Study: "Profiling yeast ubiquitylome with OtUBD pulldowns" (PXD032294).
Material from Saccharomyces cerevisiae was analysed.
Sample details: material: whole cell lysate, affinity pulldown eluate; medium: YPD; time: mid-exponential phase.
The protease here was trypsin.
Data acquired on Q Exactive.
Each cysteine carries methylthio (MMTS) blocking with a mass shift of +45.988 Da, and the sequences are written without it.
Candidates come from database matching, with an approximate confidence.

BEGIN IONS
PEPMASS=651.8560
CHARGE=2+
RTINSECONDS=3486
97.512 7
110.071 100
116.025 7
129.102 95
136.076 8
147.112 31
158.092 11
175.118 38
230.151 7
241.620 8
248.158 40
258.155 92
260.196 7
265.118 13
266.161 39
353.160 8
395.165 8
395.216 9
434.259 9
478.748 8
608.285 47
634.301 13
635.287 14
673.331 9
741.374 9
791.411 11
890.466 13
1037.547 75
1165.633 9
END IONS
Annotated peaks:
110.071	imm H
129.102	y1-H2O
147.112	y1
230.151	y2-H2O
248.158	y2
266.161	b2
395.216	b3-H2O
434.259	y4
478.748	b8++
791.411	y7
890.466	y8
1037.547	y9
1165.633	y10
Proposed peptide: HKFVLEDSVTK (near certain, 99%)
Elemental formula: C59H95N15O18
Calculated mass: 1301.6980 Da
Error: -0.4 ppm
Species: Saccharomyces cerevisiae
Order not shown by the fragments: L5-D7